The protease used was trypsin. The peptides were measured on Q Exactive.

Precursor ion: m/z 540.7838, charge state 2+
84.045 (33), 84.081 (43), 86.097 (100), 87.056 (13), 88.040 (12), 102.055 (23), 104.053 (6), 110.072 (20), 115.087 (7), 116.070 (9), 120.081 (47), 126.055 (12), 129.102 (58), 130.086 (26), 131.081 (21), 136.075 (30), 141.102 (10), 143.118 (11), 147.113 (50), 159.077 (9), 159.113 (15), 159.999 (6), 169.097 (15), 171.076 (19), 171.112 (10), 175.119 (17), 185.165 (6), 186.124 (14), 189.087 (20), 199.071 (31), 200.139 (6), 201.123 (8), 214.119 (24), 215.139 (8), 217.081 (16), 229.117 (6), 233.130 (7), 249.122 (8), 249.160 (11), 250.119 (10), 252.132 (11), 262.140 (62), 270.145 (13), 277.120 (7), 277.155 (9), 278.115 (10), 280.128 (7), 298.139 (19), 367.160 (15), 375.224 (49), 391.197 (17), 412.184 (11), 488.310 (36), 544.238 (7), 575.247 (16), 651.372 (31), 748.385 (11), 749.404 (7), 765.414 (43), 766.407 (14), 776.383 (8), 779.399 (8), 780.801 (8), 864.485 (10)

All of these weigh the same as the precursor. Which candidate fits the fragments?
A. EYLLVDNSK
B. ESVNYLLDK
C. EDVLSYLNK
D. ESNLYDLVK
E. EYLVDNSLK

Answer: B

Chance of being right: 99%
Marked peaks: Imm-E-H2O = 84.045 | Imm-K-NH3 = 84.081 | Imm-L/I = 86.097 | Imm-N = 87.056 | Imm-D = 88.040 | a1 = 102.055 | y1-H2O = 129.102 | y1-NH3 = 130.086 | Imm-Y = 136.075 | y1 = 147.113 | internal-VN-CO = 186.124 | a2 = 189.087 | b2-H2O = 199.071 | internal-LD-CO = 201.123 | internal-VN = 214.119 | b2 = 217.081 | internal-LD = 229.117 | internal-YL-CO = 249.160 | internal-NY-CO = 250.119 | y2 = 262.140 | internal-YL = 277.155 | internal-NY = 278.115 | b3-H2O = 298.139 | y3 = 375.224 | internal-NYL = 391.197 | b4-H2O = 412.184 | y4 = 488.310 | b5-H2O = 575.247 | y5 = 651.372 | y6-NH3 = 748.385 | y6 = 765.414 | y7 = 864.485